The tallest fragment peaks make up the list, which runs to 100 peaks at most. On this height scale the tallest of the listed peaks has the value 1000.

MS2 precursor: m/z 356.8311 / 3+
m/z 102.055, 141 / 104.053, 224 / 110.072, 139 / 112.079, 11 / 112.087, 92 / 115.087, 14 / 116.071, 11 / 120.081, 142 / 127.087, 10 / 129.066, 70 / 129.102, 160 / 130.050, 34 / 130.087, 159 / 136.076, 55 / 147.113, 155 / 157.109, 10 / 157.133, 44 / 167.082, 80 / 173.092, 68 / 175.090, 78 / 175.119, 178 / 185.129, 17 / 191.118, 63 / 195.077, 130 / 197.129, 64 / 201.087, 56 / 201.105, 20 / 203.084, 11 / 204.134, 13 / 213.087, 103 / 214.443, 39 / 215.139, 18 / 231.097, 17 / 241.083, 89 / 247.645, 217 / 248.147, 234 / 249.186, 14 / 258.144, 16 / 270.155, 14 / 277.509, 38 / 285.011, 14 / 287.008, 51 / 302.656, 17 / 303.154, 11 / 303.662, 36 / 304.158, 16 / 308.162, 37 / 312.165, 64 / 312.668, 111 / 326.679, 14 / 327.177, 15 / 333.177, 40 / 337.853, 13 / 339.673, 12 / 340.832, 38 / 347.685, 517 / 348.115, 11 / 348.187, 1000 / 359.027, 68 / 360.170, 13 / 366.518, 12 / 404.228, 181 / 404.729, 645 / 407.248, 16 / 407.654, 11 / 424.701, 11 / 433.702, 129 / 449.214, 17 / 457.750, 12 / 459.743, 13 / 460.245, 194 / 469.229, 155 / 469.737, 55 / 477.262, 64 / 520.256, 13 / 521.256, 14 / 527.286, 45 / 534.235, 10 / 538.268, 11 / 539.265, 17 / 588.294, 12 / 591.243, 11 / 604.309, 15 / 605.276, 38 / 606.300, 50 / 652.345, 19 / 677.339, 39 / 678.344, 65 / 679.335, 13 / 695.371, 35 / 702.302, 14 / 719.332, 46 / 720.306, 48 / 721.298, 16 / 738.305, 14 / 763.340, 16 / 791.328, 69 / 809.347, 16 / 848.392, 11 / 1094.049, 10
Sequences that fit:
1) MAFDRDGEK | 99%
Modified residues: none
Chemical formula: C44H69N13O16S
Calculated monoisotopic mass: 1067.4706 Da
Intensity explained: 20%
Cleavages seen: 5 of 8
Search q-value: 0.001
Peak annotations: E immonium = 102.055, M immonium = 104.053, R-NH3 immonium = 112.087, F immonium = 120.081, y1-H2O = 129.102, y1-NH3 = 130.087, y1 = 147.113, a2 = 175.090, b2 = 203.084, y2-H2O = 258.144, y5²⁺ = 302.656, y3 = 333.177, y6²⁺ = 360.170, y7-H2O²⁺ = 424.701, y7²⁺ = 433.702, y5 = 604.309, y6-NH3 = 702.302, y6 = 719.332, y7-H2O = 848.392

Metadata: Taxon: Mus musculus. The sample: strain: C57BL/10J; extract: SDS lysate, MED FASP LysC and trypsin digest. The proteins underwent trypsin digestion. These are HCD spectra acquired on Q Exactive HF.